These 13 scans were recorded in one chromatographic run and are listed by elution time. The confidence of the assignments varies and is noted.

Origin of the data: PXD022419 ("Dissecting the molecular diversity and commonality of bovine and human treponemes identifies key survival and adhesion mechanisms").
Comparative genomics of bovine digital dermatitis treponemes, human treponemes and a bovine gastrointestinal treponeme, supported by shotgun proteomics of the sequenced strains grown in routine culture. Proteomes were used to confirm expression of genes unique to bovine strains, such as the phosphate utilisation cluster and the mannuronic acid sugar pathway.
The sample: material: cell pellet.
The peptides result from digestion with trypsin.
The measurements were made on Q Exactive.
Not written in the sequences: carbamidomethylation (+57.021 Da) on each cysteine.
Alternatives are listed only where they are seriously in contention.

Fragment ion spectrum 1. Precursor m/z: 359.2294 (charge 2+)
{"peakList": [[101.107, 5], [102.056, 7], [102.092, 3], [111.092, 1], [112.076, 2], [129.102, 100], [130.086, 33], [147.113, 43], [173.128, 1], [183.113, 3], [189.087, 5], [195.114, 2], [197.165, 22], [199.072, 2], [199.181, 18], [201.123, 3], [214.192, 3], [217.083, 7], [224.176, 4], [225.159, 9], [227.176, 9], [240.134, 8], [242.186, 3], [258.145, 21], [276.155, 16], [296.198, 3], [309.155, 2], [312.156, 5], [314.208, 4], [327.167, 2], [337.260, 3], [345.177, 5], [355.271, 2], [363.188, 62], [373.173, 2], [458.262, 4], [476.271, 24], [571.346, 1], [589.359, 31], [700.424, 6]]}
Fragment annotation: y1 +K (147.113); b4 (345.177); b5 +I (458.262); b6 +L (571.346); y1-18 (129.102); y1-17 (130.086); y2-18 (242.186); y3-18 (355.271); b4-18 (327.167); K immonium (101.107)
Interpretation: SGSIILK, probability 30%; AVSSILK, probability 25%; something else, probability 45%
More than one sequence is compatible with the scan.
Precursor neutral mass: 716.444 Da

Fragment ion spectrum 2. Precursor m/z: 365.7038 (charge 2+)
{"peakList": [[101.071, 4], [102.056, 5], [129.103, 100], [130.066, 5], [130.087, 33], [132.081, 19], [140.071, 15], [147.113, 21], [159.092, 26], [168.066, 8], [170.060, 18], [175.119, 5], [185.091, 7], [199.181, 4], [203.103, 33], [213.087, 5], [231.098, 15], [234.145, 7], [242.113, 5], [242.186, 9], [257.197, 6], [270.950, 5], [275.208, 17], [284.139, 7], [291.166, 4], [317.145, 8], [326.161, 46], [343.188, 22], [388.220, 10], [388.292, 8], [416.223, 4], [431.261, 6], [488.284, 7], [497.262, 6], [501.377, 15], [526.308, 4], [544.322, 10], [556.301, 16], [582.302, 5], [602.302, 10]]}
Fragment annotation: no ion series assigned
Interpretation: unassigned
Precursor neutral mass: 729.393 Da

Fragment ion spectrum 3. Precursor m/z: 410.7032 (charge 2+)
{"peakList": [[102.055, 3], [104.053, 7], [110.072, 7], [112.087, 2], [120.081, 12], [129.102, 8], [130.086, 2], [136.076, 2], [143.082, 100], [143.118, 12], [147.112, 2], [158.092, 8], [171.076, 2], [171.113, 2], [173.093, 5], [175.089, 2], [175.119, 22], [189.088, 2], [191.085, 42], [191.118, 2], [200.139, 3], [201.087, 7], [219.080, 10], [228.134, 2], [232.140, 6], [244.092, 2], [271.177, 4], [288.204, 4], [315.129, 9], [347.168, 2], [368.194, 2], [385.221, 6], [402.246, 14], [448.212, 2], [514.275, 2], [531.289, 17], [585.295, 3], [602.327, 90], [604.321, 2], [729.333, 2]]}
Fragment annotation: y1 +R (175.119); y2 +L (288.204); y3 +N (402.246); y4 +E (531.289); y5 +A (602.327); b2 +SM (219.080); y1-17 (158.092); y2-17 (271.177); y3-17 (385.221); y5-17 (585.295); a2 (191.085); int. AE-28 (173.093); int. NL-28 (200.139); int. AE (201.087); int. NL (228.134); int. EN (244.092); int. AEN (315.129); E immonium (102.055); M immonium (104.053); R-17 immonium (112.087)
Interpretation: SMAENLR, probability 95%
Matched intensity: 60% | Precursor neutral mass: 819.392 Da

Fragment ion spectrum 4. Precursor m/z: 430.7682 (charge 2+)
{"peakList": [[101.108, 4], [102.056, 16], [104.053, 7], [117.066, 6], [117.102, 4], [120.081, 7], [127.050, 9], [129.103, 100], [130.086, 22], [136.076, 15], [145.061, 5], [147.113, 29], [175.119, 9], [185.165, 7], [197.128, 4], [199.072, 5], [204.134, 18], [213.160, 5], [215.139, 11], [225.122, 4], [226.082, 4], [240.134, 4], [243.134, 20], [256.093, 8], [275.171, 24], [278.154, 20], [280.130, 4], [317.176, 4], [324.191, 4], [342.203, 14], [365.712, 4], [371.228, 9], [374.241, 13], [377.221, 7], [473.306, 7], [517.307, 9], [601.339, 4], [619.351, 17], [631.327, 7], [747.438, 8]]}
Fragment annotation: y1 +K (147.113); y2 +M (278.154); y3 +V (377.221); y5 +EL (619.351); y6 +K (747.438); b3 +LKE (371.228); y1-18 (129.103); y1-17 (130.086); y5-18 (601.339); y6-17^2 (365.712); int. ELV-18 (324.191); int. ELV (342.203); K immonium (101.108); E immonium (102.056); M immonium (104.053)
Interpretation: LKELVMK, probability 95%
Matched intensity: 55% | Precursor neutral mass: 859.522 Da

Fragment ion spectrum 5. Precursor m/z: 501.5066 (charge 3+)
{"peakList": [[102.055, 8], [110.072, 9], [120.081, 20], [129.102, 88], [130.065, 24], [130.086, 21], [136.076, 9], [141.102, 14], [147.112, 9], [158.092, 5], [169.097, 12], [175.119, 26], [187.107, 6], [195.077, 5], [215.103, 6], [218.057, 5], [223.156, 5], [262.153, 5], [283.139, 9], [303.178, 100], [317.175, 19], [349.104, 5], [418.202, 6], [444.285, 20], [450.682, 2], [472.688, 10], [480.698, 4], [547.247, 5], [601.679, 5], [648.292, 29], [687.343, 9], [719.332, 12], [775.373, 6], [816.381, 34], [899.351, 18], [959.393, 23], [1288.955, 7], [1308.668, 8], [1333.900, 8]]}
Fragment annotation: no ion series assigned
Interpretation: unassigned
Precursor neutral mass: 1501.498 Da
Some peaks fit a peptide that may have been co-isolated: VDGKWTPATEDQR [z=3] - y1 (175.119); b2 (215.103); y2 (303.178); y3 (418.202); y4 (547.247); y5 (648.292); b6 (687.343); y6 (719.332); y7 (816.381)

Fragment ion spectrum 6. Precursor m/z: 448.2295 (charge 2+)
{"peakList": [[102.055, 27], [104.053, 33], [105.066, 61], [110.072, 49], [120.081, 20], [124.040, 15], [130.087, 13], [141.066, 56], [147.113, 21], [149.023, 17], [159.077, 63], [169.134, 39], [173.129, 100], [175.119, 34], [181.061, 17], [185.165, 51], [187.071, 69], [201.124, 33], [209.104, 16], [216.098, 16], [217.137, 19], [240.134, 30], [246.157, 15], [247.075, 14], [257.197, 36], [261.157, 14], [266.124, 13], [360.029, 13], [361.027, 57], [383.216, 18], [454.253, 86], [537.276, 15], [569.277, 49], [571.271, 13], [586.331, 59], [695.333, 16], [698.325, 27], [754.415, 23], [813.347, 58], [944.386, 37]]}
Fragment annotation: y1 +K (147.113); y2 +N (261.157); y6 (695.333); b2 +SI (201.124); y1-17 (130.087); a2 (173.129); E immonium (102.055); F immonium (120.081)
Interpretation: SIAFSENK, probability 35%; something else, probability 65%
Precursor neutral mass: 894.444 Da

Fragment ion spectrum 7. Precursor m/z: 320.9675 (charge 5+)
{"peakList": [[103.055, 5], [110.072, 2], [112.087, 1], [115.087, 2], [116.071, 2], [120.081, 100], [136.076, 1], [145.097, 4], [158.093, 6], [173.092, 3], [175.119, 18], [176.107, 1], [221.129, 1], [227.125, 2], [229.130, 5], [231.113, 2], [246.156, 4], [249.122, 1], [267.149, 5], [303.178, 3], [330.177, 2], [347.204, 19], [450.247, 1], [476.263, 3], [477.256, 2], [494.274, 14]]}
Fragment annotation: no ion series assigned
Interpretation: no confident match
Precursor neutral mass: 1599.801 Da

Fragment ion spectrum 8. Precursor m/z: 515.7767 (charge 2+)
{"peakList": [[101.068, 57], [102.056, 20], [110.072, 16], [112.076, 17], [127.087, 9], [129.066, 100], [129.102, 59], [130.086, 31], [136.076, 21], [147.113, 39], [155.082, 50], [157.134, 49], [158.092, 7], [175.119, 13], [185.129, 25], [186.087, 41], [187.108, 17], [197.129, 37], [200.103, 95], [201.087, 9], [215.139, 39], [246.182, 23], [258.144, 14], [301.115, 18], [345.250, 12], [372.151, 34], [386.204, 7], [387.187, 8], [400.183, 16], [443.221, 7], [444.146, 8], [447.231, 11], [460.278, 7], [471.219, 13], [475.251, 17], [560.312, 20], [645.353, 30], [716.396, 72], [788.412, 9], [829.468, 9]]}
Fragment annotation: y1 +K (147.113); y4 +AQE (475.251); y7 +EAL (788.412); b4 (443.221); y1-18 (129.102); y1-17 (130.086); y2-18 (258.144); y3-18 (386.204); y3-17 (387.187); a1 (102.056); a2 (215.139)
Interpretation: EIEALAQEK, probability 85%; something else, probability 15%
Matched intensity: 23% | Precursor neutral mass: 1029.539 Da
Probable co-eluting peptide: GAALANADVVK [z=2] - b2 (129.066); b3 (200.103); y2 (246.182); y3 (345.250); y4 (460.278); y6 (645.353); y7 (716.396)

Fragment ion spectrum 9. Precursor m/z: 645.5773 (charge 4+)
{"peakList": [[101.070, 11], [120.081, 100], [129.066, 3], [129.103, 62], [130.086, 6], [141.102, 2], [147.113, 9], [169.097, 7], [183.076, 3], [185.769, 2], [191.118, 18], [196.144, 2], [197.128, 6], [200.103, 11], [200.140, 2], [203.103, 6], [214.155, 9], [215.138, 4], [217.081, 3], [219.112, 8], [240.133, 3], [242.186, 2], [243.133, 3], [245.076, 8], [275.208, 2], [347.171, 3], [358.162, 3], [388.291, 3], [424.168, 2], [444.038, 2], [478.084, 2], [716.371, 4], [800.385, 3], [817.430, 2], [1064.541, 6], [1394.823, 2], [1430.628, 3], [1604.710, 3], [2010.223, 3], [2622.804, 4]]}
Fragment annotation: no ion series assigned
Interpretation: unknown
Precursor neutral mass: 2578.280 Da

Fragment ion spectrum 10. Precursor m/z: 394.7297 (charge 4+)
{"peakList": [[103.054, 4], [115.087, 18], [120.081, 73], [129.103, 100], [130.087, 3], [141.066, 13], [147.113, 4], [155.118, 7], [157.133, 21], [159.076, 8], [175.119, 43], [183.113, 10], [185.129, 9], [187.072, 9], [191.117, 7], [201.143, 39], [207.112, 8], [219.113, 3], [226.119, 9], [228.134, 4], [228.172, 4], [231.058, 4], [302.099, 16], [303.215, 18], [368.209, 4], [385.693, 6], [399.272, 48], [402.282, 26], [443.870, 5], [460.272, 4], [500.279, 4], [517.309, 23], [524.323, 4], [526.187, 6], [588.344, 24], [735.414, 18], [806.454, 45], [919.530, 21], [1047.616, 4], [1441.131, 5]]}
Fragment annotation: no ion series assigned
Interpretation: none found
Precursor neutral mass: 1574.890 Da
Some peaks fit a peptide that may have been co-isolated: LADDLKIAFADVKR [z=4] - y1 (175.119); b2 (185.129); y2 (303.215); y3 (402.282); y4 (517.309); y5 (588.344); y6 (735.414); y7 (806.454); y8 (919.530)

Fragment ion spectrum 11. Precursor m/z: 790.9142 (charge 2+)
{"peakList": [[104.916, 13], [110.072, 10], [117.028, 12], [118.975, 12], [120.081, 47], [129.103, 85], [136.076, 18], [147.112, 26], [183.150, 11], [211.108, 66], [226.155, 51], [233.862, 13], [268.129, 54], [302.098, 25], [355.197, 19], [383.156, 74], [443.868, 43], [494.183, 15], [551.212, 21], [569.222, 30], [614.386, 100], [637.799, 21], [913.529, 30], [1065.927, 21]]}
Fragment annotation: no ion series assigned
Interpretation: no confident match
Precursor neutral mass: 1579.814 Da

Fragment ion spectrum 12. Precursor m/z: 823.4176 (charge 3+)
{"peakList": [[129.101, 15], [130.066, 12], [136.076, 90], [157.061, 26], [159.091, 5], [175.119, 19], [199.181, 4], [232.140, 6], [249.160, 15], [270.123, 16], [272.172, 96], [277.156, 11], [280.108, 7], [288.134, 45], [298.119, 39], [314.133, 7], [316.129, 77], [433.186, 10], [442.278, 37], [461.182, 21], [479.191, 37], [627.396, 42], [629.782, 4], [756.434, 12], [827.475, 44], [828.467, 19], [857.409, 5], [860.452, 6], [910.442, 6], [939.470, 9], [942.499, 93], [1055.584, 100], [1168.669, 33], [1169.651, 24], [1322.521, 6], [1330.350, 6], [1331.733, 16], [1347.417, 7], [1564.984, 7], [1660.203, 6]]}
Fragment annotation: y1 +R (175.119); y2 +P (272.172); y8 (860.452); b9 (939.470); int. PTD (314.133); Y immonium (136.076)
Interpretation: KSSYTTGTIPTDINEGGVFLDPR, probability 55%; something else, probability 45%
Precursor neutral mass: 2467.231 Da
Probable co-eluting peptide: EWYIIDAEGKPLGR [z=2] - y2 (232.140); b2 (316.129); y4 (442.278); b3 (479.191); y6 (627.396); y7 (756.434); y8 (827.475); y9 (942.499); y10 (1055.584); y11 (1168.669); y12 (1331.733)

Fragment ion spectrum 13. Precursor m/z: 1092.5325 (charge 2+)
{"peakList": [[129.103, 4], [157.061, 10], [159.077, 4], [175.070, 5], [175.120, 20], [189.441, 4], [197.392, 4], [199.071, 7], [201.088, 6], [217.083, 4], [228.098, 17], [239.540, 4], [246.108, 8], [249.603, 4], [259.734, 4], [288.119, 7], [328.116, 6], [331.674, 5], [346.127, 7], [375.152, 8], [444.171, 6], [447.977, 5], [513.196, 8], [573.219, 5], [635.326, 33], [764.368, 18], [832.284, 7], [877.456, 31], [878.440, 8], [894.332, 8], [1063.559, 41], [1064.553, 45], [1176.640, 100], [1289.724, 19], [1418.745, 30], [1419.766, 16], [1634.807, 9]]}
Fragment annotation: no ion series assigned
Interpretation: none found
Precursor neutral mass: 2183.050 Da
Some peaks fit a peptide that may have been co-isolated: SSAESSSEEILSVIEACTKR [z=2] - b2 (175.070); y1 (175.120); b3 (246.108); b4 (375.152); y5 (635.326); y6 (764.368); y7 (877.456); b9 (894.332); y9 (1063.559); y10 (1176.640); y11 (1289.724)